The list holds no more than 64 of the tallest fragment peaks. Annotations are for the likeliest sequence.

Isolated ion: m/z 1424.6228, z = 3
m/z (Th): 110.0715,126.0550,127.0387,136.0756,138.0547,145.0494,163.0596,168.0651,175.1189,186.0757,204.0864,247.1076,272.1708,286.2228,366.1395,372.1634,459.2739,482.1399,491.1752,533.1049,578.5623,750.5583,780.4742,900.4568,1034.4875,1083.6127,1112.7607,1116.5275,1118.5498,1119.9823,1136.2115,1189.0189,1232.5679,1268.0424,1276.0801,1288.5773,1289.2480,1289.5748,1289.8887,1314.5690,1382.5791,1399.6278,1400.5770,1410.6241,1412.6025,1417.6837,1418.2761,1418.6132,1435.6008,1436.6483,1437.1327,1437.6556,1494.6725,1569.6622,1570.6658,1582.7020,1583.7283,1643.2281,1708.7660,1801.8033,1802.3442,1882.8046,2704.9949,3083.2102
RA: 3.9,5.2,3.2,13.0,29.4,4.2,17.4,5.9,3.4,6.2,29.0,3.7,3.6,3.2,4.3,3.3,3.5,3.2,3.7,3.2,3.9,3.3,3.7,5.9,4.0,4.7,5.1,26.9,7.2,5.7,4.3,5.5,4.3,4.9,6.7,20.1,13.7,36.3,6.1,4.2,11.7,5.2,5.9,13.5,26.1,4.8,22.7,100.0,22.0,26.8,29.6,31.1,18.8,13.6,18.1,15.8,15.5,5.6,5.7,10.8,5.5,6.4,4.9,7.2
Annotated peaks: 110.0715 = H immonium; 136.0756 = Y immonium; 175.1189 = y1; 272.1708 = y2; 372.1634 = int(FSH); 491.1752 = b4-17; 1116.5275 = y10; 1268.0424 = b23-17^2; 1288.5773 = y12; 1289.5748 = y12 13C; 1382.5791 = b12-17; 1418.2761 = precursor-18^3; 1418.6132 = b25^2; 1436.6483 = y26^2; 1569.6622 = b28-17^2; 1582.7020 = y14
Possible identities:
1) QYDTYGEEGLKDGHQSSHGDIFSHFFGDFGFMFGGTPR with an M+1 precursor | 40%
2) Q[+0.9840]YDTYGEEGLKDGHQSSHGDIFSHFFGDFGFMFGGTPR | 15%
3) other | 45%
Neutral mass: 4270.847 Da (M+1 peak)

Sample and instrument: The sample analysed here came from Homo sapiens. Proteins were subjected to digestion with trypsin. Note that fragmentation was by HCD.